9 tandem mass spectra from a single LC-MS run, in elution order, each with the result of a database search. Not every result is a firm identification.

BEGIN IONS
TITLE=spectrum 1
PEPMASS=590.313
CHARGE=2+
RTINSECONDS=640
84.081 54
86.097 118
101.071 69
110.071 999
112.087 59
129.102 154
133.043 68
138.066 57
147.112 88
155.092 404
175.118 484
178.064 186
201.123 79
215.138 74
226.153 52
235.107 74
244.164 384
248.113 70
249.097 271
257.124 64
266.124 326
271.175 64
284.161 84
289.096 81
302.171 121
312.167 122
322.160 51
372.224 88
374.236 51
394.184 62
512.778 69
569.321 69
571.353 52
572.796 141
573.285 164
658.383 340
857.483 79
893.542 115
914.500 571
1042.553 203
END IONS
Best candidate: HQGAQPSVTVR
Match confidence: 0.99
Theoretical neutral mass: 1178.6156 Da
Backbone bonds with an ion: 6 of 10
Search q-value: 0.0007
From protein: Small ribosomal subunit protein bS16 (rpsP, A0A0K2GGK0)
Cleavage: one end was not made by the enzyme
Order not shown by the fragments: P6-V10
Interpreted peaks: y1 (175.118); y6 (658.383); y8 (857.483); y9 (914.500); y10 (1042.553); b2 (266.124); b4 (394.184); y10-H2O^2 (512.778); b2-H2O (248.113); b2-NH3 (249.097); internal-VT (201.123); internal-QGA (257.124); internal-PSV (284.161); Imm-Q (101.071); Imm-H (110.071); Imm-R-NH3 (112.087)

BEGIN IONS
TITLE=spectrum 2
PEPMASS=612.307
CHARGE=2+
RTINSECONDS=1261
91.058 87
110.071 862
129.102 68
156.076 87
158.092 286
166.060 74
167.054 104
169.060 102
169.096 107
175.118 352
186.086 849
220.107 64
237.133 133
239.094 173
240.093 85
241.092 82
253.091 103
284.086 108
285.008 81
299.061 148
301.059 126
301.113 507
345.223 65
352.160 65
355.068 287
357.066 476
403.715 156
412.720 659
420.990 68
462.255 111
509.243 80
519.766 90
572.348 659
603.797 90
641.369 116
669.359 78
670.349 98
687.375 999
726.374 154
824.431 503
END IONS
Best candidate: NADVHN[Deamidated]GGIAVR
Match confidence: 0.99
Theoretical neutral mass: 1222.6054 Da
Backbone bonds with an ion: 7 of 11
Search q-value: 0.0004
From protein: DNA-directed RNA polymerase subunit beta' (rpoC, A0A0K2G9J9)
Order not shown by the fragments: N1-A2, G7-I9, A10-V11
Interpreted peaks: y1 (175.118); y3 (345.223); y6 (572.348); y7 (687.375); y8 (824.431); y8^2 (412.720); y9^2 (462.255); y10^2 (519.766); b2 (186.086); b3 (301.113); y7-NH3 (670.349); b2-NH3 (169.060); b3-NH3 (284.086); a2 (158.092); precursor-NH3^2 (603.797); internal-VH (237.133); internal-HN[Deamidated] (253.091); internal-DVH (352.160); Imm-H (110.071)

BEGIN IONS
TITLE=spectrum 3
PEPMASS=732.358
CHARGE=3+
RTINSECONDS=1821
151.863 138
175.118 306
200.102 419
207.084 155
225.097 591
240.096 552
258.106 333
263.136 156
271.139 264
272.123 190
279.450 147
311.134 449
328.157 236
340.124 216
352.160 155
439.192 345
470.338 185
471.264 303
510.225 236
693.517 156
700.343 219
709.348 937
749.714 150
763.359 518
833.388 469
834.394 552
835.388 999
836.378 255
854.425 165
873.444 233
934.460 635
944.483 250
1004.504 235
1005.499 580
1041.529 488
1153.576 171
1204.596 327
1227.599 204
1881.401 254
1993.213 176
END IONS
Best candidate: SHDVTGLEKGEPAATTEPAQR via the M+1 peak
Match confidence: 0.90
Theoretical neutral mass: 2193.0662 Da
Backbone bonds with an ion: 9 of 20
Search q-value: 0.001
From protein: PilZ domain-containing protein (NITMOv2_3916, A0A0K2GI58)
Order not shown by the fragments: S1-H2, T5-K9, G10-E11, A14-E17, P18-Q20
Interpreted peaks: y1 (175.118); y4 (471.264); y8 (873.444); y9 (944.483); y10 (1041.529); y12 (1227.599); b2 (225.097); b3 (340.124); b4 (439.192); b2-H2O (207.084); internal-HDV (352.160)

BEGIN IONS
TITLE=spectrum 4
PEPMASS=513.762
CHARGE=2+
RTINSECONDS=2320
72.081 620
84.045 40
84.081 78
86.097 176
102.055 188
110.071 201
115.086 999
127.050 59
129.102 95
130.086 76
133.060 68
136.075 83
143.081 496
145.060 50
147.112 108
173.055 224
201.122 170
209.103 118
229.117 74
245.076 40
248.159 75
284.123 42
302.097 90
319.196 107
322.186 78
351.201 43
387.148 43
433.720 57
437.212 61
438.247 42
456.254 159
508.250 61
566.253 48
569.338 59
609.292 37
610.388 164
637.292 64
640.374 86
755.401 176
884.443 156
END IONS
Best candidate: [Carbamyl]-VEDALHATK
Match confidence: 0.90
Theoretical neutral mass: 1025.5142 Da
Backbone bonds with an ion: 8 of 8
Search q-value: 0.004
From protein: Chaperonin GroEL (groEL, A0A0K2G9S5)
Order not shown by the fragments: none
Interpreted peaks: y1 (147.112); y2 (248.159); y3 (319.196); y4 (456.254); y5 (569.338); y6 (640.374); y7 (755.401); y8 (884.443); b1 (143.081); b3 (387.148); y1-H2O (129.102); y1-NH3 (130.086); y4-H2O (438.247); y8-H2O^2 (433.720); a1 (115.086); internal-HA (209.103); internal-ED (245.076); internal-ALH (322.186); internal-DALH (437.212); Imm-V (72.081); Imm-E-H2O (84.045); Imm-K-NH3 (84.081); Imm-L/I (86.097); Imm-E (102.055); Imm-H (110.071)

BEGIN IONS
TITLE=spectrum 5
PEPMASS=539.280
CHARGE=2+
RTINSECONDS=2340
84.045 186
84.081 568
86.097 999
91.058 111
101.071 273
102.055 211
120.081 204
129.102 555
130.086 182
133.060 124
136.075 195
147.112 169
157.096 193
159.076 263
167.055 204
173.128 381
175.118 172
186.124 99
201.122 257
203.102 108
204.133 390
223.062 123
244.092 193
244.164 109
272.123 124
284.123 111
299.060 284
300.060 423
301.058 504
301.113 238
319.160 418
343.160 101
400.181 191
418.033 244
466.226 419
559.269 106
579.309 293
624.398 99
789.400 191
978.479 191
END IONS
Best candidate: VGDQVLFD[Carbamidomethyl]K
Match confidence: 0.75
Interpreted peaks: y1 (147.112); y2 (319.160); y3 (466.226); y4 (579.309); y8 (978.479); b2 (157.096); b3 (272.123); b4 (400.181); y1-NH3 (130.086); y6-NH3 (789.400); a2 (129.102); internal-DQ (244.092); internal-GDQ (301.113); internal-DQV (343.160); Imm-Q-NH3 (84.045); Imm-K-NH3 (84.081); Imm-L/I (86.097); Imm-Q (101.071); Imm-F (120.081)

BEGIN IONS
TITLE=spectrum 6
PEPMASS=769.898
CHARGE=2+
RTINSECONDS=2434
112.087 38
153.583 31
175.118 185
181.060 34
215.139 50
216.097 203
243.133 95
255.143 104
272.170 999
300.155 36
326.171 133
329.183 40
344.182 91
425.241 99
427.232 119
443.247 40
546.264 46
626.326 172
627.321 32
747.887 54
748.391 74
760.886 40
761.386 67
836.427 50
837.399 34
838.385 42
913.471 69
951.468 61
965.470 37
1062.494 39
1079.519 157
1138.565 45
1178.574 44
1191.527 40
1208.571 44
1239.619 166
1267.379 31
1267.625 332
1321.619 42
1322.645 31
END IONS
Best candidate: [Formyl]-TLTVNEARPQEPR
Match confidence: 0.85
Theoretical neutral mass: 1537.7849 Da
Backbone bonds with an ion: 8 of 12
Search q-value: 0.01
Order not shown by the fragments: T1-L2, N5-E6, A7-R8, P9-Q10
Interpreted peaks: y1 (175.118); y2 (272.170); y5 (626.326); y7^2 (427.232); b2 (243.133); b3 (344.182); b4 (443.247); b8 (913.471); b10 (1138.565); b11 (1267.625); y2-NH3 (255.143); y7-NH3 (836.427); y8-NH3 (965.470); y9-NH3 (1079.519); y10-NH3 (1178.574); b3-H2O (326.171); b4-H2O (425.241); a2 (215.139); precursor-H2O^2 (760.886); precursor-NH3^2 (761.386); Imm-R-NH3 (112.087)

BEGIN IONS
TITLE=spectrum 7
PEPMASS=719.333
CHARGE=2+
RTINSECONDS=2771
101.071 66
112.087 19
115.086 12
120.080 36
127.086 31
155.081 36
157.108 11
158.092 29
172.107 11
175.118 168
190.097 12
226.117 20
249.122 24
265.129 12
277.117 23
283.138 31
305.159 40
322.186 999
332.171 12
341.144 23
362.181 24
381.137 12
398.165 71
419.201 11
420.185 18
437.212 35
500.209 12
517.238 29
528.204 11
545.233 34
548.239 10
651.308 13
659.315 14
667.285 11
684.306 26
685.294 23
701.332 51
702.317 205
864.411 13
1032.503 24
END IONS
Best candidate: FEEPAGGVTYPDR
Match confidence: 0.70
Interpreted peaks: y1 (175.118); y5 (651.308); y8 (864.411); y10 (1032.503); b2 (277.117); y1-H2O (157.108); y1-NH3 (158.092); a2 (249.122); Imm-R-NH3 (112.087); Imm-F (120.080)

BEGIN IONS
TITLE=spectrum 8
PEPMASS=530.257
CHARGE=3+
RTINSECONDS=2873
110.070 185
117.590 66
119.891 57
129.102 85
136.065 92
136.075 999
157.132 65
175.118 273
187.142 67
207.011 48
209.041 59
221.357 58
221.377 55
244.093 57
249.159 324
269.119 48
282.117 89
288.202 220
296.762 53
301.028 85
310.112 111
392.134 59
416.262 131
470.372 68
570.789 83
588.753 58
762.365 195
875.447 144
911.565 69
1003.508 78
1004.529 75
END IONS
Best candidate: YLN[Deamidated]GHQLTEDEIR
Match confidence: 0.90
Theoretical neutral mass: 1587.7529 Da
Backbone bonds with an ion: 6 of 12
From protein: Elongation factor G (fusA, A0A0K2G9I2)
Order not shown by the fragments: Y1-G4, T8-E11
Interpreted peaks: y1 (175.118); y2 (288.202); y6 (762.365); y7 (875.447); y8 (1003.508); y9^2 (570.789); a2 (249.159); Imm-H (110.070); Imm-Y (136.075)

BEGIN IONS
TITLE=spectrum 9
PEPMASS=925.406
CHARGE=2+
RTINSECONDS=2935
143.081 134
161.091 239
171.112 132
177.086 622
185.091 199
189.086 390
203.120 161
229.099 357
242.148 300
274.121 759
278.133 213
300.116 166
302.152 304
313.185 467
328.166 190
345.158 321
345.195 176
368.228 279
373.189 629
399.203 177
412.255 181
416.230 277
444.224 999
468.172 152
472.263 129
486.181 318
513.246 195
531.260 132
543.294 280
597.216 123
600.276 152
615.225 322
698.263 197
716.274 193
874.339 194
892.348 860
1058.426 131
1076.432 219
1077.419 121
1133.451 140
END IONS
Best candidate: AAMVAVSSGPSPSN[Deamidated]GEETSA
Match confidence: 0.90
Theoretical neutral mass: 1848.8047 Da
Backbone bonds with an ion: 10 of 19
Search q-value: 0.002
From protein: Protein GrpE (grpE, A0A0K2GD65)
Order not shown by the fragments: P10-S11, P12-E17, S19-A20
Interpreted peaks: y2 (177.086); y3 (278.133); y9 (892.348); y11 (1076.432); y12 (1133.451); b2 (143.081); b3 (274.121); b4 (373.189); b5 (444.224); b6 (543.294); y9-H2O (874.339); y11-H2O (1058.426); a4 (345.195); a5 (416.230); internal-TS-CO (161.091); internal-VA (171.112); internal-PS (185.091); internal-TS (189.086); internal-PSN[Deamidated] (300.116); internal-AMV (302.152); internal-PSN[Deamidated]GE (486.181); internal-PSN[Deamidated]GEE (615.225)

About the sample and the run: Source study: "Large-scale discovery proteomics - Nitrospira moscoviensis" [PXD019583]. Sample species: Nitrospira moscoviensis. The sample: run type: fraction series; strain: M-1; genome: NZ_CP011801.1; material: cells; medium: NOB mineral salts medium with nitrite; setting: membrane bioreactor, steady state; extract: soluble protein fraction, high pH reversed-phase fractionated; fraction: high pH fraction 2. The digestion used trypsin. Instrument used: Q Exactive.